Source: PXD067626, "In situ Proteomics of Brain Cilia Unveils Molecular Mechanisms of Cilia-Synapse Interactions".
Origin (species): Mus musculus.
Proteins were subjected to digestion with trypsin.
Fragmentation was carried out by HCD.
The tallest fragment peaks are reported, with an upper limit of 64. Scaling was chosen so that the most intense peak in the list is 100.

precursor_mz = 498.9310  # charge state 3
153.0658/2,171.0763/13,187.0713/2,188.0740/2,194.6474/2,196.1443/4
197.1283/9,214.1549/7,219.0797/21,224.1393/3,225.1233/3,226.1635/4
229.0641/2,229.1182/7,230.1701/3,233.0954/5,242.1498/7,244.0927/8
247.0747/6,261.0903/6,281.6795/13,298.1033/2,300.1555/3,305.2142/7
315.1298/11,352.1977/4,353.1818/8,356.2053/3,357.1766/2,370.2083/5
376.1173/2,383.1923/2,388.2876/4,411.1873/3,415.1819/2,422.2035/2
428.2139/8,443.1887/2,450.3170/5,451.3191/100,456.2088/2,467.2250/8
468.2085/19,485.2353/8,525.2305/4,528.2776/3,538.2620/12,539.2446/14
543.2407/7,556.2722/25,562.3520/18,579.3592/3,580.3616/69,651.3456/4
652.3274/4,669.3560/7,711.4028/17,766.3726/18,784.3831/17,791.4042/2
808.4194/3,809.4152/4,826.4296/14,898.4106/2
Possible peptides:
  QIQDAIDMEK[+304.2071] 99%
Modified residues: a TMTpro tag on K10
Formula: C57[13C]7H108N14[15N]2O22S
Calculated mass: 1493.7720 Da
Precursor mass error: -0.6 ppm
Intensity explained: 86%
Backbone bonds with an ion: 8 of 9
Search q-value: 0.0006
From protein: ATP synthase peripheral stalk subunit b, mitochondrial (Atp5pb, Q9CQQ7)
Protein positions: 145-154
Species: Mus musculus
Measured neutral mass: 1493.771 Da
Order not fixed by the main ion series: Q1-I2
Explained peaks:
153.0658/2 = n/a,171.0763/13 = n/a,187.0713/2 = DA internal,188.0740/2 = n/a,194.6474/2 = n/a,196.1443/4 = n/a
197.1283/9 = n/a,214.1549/7 = a2,219.0797/21 = DM-28 internal,224.1393/3 = b2-18,225.1233/3 = b2-17,226.1635/4 = y1^2
229.0641/2 = n/a,229.1182/7 = ID internal,230.1701/3 = n/a,233.0954/5 = ME-28 internal,242.1498/7 = b2,244.0927/8 = QD internal
247.0747/6 = DM internal,261.0903/6 = ME internal,281.6795/13 = y2-18^2,298.1033/2 = n/a,300.1555/3 = DAI internal,305.2142/7 = cleaved tag
315.1298/11 = QDA internal,352.1977/4 = b3-18,353.1818/8 = b3-17,356.2053/3 = y3^2,357.1766/2 = IQD internal,370.2083/5 = b3
376.1173/2 = DME internal,383.1923/2 = n/a,388.2876/4 = n/a,411.1873/3 = n/a,415.1819/2 = DAID internal,422.2035/2 = n/a
428.2139/8 = IQDA internal,443.1887/2 = n/a,450.3170/5 = n/a,451.3191/100 = y1,456.2088/2 = n/a,467.2250/8 = b4-18
468.2085/19 = b4-17,485.2353/8 = b4,525.2305/4 = n/a,528.2776/3 = a5,538.2620/12 = b5-18,539.2446/14 = b5-17
543.2407/7 = n/a,556.2722/25 = b5,562.3520/18 = y2-18,579.3592/3 = n/a,580.3616/69 = y2,651.3456/4 = b6-18
652.3274/4 = b6-17,669.3560/7 = b6,711.4028/17 = y3,766.3726/18 = b7-18,784.3831/17 = b7,791.4042/2 = n/a
808.4194/3 = y4-18,809.4152/4 = n/a,826.4296/14 = y4,898.4106/2 = n/a